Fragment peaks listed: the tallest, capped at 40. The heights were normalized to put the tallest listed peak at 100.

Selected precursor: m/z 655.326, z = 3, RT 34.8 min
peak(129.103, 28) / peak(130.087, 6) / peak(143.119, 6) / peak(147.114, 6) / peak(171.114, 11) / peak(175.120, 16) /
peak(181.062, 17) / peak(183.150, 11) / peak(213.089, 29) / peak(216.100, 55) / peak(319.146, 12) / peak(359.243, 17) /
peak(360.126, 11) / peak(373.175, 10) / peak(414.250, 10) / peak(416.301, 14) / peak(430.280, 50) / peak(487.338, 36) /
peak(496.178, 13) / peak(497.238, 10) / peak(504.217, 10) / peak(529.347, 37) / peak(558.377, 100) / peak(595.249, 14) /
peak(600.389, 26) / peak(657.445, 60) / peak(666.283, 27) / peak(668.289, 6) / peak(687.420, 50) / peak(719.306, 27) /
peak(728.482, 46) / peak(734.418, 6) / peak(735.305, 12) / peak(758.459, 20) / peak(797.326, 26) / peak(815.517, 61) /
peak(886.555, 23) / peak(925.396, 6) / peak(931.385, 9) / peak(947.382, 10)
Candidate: unidentified
Measured neutral mass: 1962.956 Da

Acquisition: The sample was taken from Homo sapiens. MS2 fragmentation method: HCD.